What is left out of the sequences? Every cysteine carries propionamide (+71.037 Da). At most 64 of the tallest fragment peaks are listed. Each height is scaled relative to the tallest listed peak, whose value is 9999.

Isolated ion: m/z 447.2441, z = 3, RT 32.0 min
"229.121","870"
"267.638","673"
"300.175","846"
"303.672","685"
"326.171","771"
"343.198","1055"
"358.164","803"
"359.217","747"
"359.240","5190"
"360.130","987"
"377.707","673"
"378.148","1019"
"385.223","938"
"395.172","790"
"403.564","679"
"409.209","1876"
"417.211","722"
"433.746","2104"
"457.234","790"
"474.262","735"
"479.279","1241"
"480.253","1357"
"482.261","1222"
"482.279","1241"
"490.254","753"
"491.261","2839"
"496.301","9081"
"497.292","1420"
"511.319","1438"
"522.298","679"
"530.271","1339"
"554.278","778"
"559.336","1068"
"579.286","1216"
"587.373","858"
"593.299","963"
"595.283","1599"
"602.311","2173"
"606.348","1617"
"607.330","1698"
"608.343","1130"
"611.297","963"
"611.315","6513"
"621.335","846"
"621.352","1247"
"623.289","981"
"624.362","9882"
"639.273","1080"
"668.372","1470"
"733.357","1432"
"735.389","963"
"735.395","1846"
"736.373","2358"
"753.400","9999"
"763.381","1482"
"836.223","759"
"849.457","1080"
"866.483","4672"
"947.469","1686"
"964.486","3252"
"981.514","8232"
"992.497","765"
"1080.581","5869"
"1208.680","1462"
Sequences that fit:
1. MKVDLEQHLAR, 0.99
Modified residues: none
Molecular formula: C57H98N18O17S
Precursor mass error: +2.0 ppm
Share of listed intensity explained: 59%
Bonds covered: 8 of 10
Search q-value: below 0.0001
Organism: Homo sapiens
Order not fixed by the main ion series: L9-R11
Explained peaks: 753.40 y6, 624.36 y5, 496.30 y4, 981.51 y8, 1080.58 y9, 359.24 y3, 866.48 y7, 964.49 y8-NH3, 491.26 y8(2+), 736.37 y6-NH3, 433.75 y7(2+), 607.33 y5-NH3, 1208.68 y10, 479.28 y4-NH3, 482.26 y8-H2O(2+), 849.46 y7-NH3, 343.20 int KVD, 735.39 y6-H2O, 358.16 int DLE, 457.23 int VDLE, 359.22 b3, 403.56 y10(3+)

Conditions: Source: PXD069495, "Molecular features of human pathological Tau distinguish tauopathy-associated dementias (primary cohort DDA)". This sample is of Homo sapiens origin. The protease used was trypsin. Acquisition was done on timsTOF Pro.